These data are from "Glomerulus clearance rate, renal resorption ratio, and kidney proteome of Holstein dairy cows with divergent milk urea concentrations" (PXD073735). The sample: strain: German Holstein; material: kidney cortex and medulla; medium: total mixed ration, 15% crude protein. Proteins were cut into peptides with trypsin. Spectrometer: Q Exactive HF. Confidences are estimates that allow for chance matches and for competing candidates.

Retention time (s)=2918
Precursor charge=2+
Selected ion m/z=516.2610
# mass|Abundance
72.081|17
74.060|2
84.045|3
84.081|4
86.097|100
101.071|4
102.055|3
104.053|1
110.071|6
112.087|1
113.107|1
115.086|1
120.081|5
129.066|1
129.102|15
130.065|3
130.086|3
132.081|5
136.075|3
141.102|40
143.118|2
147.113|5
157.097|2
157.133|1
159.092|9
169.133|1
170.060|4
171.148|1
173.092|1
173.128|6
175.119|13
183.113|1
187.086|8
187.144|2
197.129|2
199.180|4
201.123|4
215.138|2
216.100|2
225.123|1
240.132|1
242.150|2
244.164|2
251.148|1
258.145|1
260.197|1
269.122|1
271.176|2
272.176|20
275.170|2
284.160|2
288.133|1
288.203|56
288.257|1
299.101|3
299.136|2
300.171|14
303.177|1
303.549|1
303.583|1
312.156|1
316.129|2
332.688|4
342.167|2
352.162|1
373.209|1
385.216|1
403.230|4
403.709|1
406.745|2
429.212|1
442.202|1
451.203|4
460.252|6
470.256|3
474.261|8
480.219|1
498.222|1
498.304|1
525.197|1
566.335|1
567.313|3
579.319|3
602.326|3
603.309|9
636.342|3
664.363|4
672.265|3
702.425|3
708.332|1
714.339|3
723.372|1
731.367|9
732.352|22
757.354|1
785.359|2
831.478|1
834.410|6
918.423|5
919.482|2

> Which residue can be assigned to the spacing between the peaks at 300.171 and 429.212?
The interval measures 129.041 and matches glutamate (E), residue mass 129.043.

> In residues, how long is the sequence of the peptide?
The peptide has 8 residues.

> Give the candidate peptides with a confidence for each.
IWEEAN[Deamidated]LR 99%

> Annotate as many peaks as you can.
86.097: L/I immonium, 288.203: y2, 732.352: y6, 272.176: a2, 300.171: b2, 175.119: y1, 159.092: W immonium, 603.309: y5, 918.423: y7, 451.203: y7-NH3++, 403.230: y3, 84.045: E-H2O immonium, 102.055: E immonium, 714.339: y6-H2O, 316.129: internal-WE, 271.176: y2-NH3, 385.216: y3-H2O, 288.133: internal-WE-CO, 112.087: R-NH3 immonium, 429.212: b3

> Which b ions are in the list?
b2 and b3.

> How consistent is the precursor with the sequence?
Theoretical m/z 516.2615; mass error -0.9 ppm.

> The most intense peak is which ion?
The signal at m/z 86.097 corresponds to L/I immonium, namely the immonium ion of leucine or isoleucine.

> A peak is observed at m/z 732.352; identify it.
The ion at m/z 732.352 is y6, corresponding to the last 6 residues (EEANLR), charge 1+.